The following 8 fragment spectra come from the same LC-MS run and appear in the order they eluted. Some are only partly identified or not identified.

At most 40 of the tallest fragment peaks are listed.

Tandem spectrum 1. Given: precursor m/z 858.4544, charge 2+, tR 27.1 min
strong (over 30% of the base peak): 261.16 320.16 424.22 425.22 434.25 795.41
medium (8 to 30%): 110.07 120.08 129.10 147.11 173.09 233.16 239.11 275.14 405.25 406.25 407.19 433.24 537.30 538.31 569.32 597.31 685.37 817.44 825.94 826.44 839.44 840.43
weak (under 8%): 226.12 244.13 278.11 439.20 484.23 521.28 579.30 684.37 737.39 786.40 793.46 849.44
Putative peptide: HTGTLNIKDVNM(ox)NIK as its M+2 isotope
Probability correct: 0.60
What each peak is:
* 110.07 = imm. H
* 129.10 = y1-H2O
* 147.11 = y1
* 239.11 = b2
* 433.24 = b8^2
* 521.28 = y4
* 597.31 = b11^2
* 737.39 = b7

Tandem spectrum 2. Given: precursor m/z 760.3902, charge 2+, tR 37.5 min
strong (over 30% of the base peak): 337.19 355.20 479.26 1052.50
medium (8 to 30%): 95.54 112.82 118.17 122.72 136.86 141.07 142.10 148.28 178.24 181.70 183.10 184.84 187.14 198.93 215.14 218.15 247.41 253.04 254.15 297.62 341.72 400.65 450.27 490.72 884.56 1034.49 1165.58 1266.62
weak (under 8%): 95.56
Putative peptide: (+26)-GGITIESTNAAFNAK
Probability correct: 0.40
What each peak is:
* 141.07 = b2
* 187.14 = int. IT-CO
* 215.14 = int. IT
* 218.15 = y2
* 254.15 = b3
* 337.19 = b4-H2O
* 355.20 = b4
* 450.27 = b5-H2O
* 479.26 = y4
* 1034.49 = y10-H2O
* 1052.50 = y10
* 1165.58 = y11
* 1266.62 = y12

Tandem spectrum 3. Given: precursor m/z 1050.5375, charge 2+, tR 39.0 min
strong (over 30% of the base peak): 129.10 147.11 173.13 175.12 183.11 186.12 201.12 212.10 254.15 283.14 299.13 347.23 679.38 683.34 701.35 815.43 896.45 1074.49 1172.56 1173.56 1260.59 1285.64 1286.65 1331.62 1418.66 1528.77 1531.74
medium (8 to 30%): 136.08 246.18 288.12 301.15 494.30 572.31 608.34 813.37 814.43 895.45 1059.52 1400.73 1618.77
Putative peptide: VTANGKE(me)ITNYTDANFTVK
Probability correct: 0.80
What each peak is:
* 129.10 = y1-H2O
* 136.08 = imm. Y
* 147.11 = y1
* 173.13 = a2
* 183.11 = b2-H2O
* 201.12 = b2
* 246.18 = y2
* 254.15 = b3-H2O
* 288.12 = int. TDA
* 347.23 = y3
* 494.30 = y4
* 608.34 = y5
* 679.38 = y6
* 895.45 = y8
* 1172.56 = y10

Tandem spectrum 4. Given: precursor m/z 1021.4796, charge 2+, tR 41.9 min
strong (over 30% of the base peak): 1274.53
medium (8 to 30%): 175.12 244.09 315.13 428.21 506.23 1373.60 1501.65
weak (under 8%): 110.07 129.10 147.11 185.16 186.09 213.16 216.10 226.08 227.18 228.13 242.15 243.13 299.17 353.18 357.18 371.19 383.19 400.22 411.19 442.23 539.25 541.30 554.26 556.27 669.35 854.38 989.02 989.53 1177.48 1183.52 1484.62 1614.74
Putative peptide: IANELQVPC(cam)YC(cam)YE(me)AAAR
Probability correct: 0.80
What each peak is:
* 175.12 = y1
* 186.09 = int. AN
* 216.10 = int. NE-CO
* 226.08 = int. NE-H2O
* 228.13 = int. QV
* 242.15 = int. LQ
* 243.13 = int. EL
* 244.09 = int. NE
* 299.17 = b3
* 315.13 = int. ANE
* 353.18 = int. ELQ-H2O
* 357.18 = int. NEL
* 371.19 = int. ELQ
* 400.22 = a4
* 411.19 = b4-NH3
* 428.21 = b4
* 541.30 = b5
* 669.35 = b6
* 854.38 = y7
* 1177.48 = y9
* 1274.53 = y10
* 1373.60 = y11
* 1484.62 = y12-NH3
* 1501.65 = y12
* 1614.74 = y13

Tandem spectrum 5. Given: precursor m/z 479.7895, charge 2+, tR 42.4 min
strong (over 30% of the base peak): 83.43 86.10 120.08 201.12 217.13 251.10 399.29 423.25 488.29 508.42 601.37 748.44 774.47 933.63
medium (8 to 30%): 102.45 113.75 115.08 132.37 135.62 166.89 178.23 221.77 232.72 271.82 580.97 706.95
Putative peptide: IPFLE(me)VAR
Probability correct: 0.85
Mass error: -0.3 ppm | Share of listed intensity explained: 36% | Backbone bonds with an ion: 4 of 7 | Residues whose order the peaks leave open: E5-R8
What each peak is:
* 86.10 = imm. L/I
* 120.08 = imm. F
* 423.25 = y7^2
* 488.29 = y4
* 601.37 = y5
* 748.44 = y6

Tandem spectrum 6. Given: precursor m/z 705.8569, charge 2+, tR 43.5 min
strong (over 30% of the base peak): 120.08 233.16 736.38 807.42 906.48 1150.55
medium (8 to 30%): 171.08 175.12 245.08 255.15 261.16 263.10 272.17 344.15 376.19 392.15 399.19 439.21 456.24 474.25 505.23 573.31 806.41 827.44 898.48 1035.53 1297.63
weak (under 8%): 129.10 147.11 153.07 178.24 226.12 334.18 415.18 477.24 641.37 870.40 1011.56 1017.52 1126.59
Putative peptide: LFDEVAYVW(ox)PR
Probability correct: 0.75
What each peak is:
* 120.08 = imm. F
* 175.12 = y1
* 233.16 = a2
* 245.08 = int. DE
* 255.15 = y2-NH3
* 261.16 = b2
* 263.10 = int. FD
* 272.17 = y2
* 334.18 = int. VAY
* 344.15 = int. DEV
* 376.19 = b3
* 392.15 = int. FDE
* 415.18 = int. DEVA
* 456.24 = y3-H2O
* 474.25 = y3
* 477.24 = a4
* 505.23 = b4
* 573.31 = y4
* 736.38 = y5
* 807.42 = y6
* 906.48 = y7
* 1017.52 = y8-H2O
* 1035.53 = y8
* 1150.55 = y9
* 1297.63 = y10

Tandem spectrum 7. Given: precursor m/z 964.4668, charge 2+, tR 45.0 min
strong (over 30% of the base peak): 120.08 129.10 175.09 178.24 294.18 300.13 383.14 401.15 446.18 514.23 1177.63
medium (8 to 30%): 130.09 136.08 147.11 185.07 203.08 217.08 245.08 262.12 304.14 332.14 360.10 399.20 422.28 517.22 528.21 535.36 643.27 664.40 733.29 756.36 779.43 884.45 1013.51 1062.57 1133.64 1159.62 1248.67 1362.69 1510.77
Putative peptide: ESWFN(deam)TPWVDELKFK as its M+1 isotope
Probability correct: 0.90
Share of listed intensity explained: 25% | Backbone bonds with an ion: 7 of 14 | Residues whose order the peaks leave open: E1-S2, W3-V9
What each peak is:
* 120.08 = imm. F
* 129.10 = y1-H2O
* 130.09 = y1-NH3
* 147.11 = y1
* 217.08 = b2
* 294.18 = y2
* 422.28 = y3
* 535.36 = y4
* 664.40 = y5
* 779.43 = y6

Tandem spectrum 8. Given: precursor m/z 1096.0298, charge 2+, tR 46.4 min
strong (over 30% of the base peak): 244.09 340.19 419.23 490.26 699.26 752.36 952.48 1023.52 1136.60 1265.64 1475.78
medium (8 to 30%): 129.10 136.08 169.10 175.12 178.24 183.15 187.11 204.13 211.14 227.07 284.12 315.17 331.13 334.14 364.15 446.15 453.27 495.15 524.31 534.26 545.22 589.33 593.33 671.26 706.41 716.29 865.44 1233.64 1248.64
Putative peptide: VSDQDGNPIELASIM(diox)VASQGK
Probability correct: 0.90
Mass error: -1.1 ppm | Share of listed intensity explained: 86% | Backbone bonds with an ion: 13 of 20 | Residues whose order the peaks leave open: V1-S2, D3-D5, G6-N7, P8-I9, S18-Q19, G20-K21
What each peak is:
* 129.10 = y1-H2O
* 169.10 = b2-H2O
* 183.15 = int. PI-CO
* 187.11 = b2
* 204.13 = y2
* 211.14 = int. PI
* 244.09 = int. DQ
* 284.12 = b3-H2O
* 315.17 = y3-NH3
* 331.13 = int. SDQ
* 334.14 = int. M(diox)VA
* 340.19 = int. PIE
* 364.15 = int. SIM(diox)
* 419.23 = y4
* 446.15 = int. SDQD
* 453.27 = int. PIEL
* 490.26 = y5
* 524.31 = int. PIELA
* 545.22 = b5
* 589.33 = y6
* 699.26 = b7-NH3
* 716.29 = b7
* 752.36 = y7
* 865.44 = y8
* 952.48 = y9
* 1023.52 = y10
* 1136.60 = y11
* 1265.64 = y12
* 1475.78 = y14

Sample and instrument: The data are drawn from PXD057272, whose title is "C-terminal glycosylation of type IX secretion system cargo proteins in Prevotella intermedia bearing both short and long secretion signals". Organism: Prevotella intermedia ATCC 25611 = DSM 20706. The study characterises C-terminal glycosylation and signal cleavage of type IX secretion system cargo proteins in Prevotella intermedia, which carry short or long C-terminal signal domains. Membrane and outer membrane vesicle fractions were partially deglycosylated, separated by SDS-PAGE into gel segments and analysed by LC-MS/MS; culture fluid proteins below 10 kDa were analysed to locate cleavage sites. Anaerobic culture 24 h; membrane, vesicle and culture fluid fractions; partial TFMS deglycosylation; SDS-PAGE into 12 gel segments, in-gel trypsin digestion; nanoLC-MS/MS on Orbitrap Fusion Lumos with FAIMS (-25/-45 V), HCD and targeted CID. Conditions of this sample: strain: ATCC 25611; medium: brain-heart infusion and tryptic soy broth with hemin, vitamin K and cysteine; time: 24 h growth. The peptides result from digestion with trypsin. Data were collected on Orbitrap Fusion Lumos.